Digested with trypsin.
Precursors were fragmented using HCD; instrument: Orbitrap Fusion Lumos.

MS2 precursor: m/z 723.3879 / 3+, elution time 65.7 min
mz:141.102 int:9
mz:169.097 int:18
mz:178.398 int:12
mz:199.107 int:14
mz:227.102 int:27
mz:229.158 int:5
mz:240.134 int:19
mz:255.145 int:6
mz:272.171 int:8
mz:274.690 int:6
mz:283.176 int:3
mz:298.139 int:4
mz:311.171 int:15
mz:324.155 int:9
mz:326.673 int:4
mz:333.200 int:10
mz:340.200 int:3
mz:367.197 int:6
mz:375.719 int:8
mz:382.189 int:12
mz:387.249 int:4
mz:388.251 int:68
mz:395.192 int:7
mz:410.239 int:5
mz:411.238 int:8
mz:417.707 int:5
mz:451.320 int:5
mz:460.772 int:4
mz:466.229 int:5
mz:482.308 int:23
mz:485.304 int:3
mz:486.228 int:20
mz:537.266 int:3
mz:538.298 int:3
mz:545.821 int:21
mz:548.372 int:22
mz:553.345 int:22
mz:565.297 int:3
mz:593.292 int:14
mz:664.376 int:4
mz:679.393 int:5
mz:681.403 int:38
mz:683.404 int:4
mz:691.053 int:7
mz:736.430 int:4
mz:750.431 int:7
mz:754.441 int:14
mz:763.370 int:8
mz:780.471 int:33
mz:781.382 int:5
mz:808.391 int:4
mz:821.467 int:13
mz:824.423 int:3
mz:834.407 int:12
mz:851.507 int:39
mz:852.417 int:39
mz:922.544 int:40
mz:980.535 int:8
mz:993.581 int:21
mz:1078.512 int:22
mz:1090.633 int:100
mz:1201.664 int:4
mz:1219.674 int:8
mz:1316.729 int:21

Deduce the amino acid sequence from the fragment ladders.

The neutral mass calculated from the precursor m/z 723.3879 and charge 3+ is 2167.142 Da.

y ladder (C-terminus first), start = water + proton (19.018):
y2 272.171: +253.153 = maybe P + R; order not shown
y4 482.308: +210.137 = maybe L/I + P; order not shown
y5 553.345: +71.037 = A
y6 681.403: +128.058 = Q
y7 780.471: +99.068 = V
y8 851.507: +71.036 = A
y9 922.544: +71.037 = A
y10 993.581: +71.037 = A
y11 1090.633: +97.052 = P
y12 1219.674: +129.041 = E
y13 1316.729: +97.055 = P
Remaining mass between the last y ion and MH+: 851.42 = a gap that this step does not resolve

Beginning at a proton (1.007), read the b ions from the N-terminus:
b1 486.228: +485.221 = T(+79.97) with the terminal +304.21
b ion 781.382: +295.154 = a gap that this step does not resolve
b ion 852.417: +71.035 = A
b ion 1078.512: +226.095 = maybe E + P; order not shown

These singly charged ions give only part of the sequence: [TMTpro]-T[Phospho]<295.154>APEPAAAVQA<210.137><253.153>.

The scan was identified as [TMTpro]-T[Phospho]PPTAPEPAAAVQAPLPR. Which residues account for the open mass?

295.154: PPT, 295.153 by calculation
210.137: PL, 210.137 by calculation
253.153: PR, 253.154 by calculation
The peptide's calculated mass is 2167.136 Da.

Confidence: 99%
Matched peaks: y11 at 1090.633, y9 at 922.544, y8 at 851.507, b5 at 852.417, y6 at 681.403, y7 at 780.471, PE internal at 227.102, y4 at 482.308, y5 at 553.345, b7 at 1078.512, y10 at 993.581, y11++ at 545.821, y13 at 1316.729, b1 at 486.228, PAA internal at 240.134, AP internal at 169.097, PAAA internal at 311.171, PT internal at 199.107, PPTAPE internal at 593.292, b5-H3PO4 at 754.441, b5-H2O at 834.407, AP-CO internal at 141.102, PEP internal at 324.155, b7-H3PO4 at 980.535, y12 at 1219.674, b4-H2O at 763.370, y2 at 272.171, APEP internal at 395.192, y2-NH3 at 255.145, PPTA internal at 367.197, PEPAA internal at 466.229, b4 at 781.382, QAPL internal at 410.239, y12-H2O at 1201.664, APE internal at 298.139, y6-NH3 at 664.376, b4-H3PO4 at 683.404, b2-H3PO4 at 485.304, PEPAAA internal at 537.266, a5 at 824.423, PAAAVQ internal at 538.298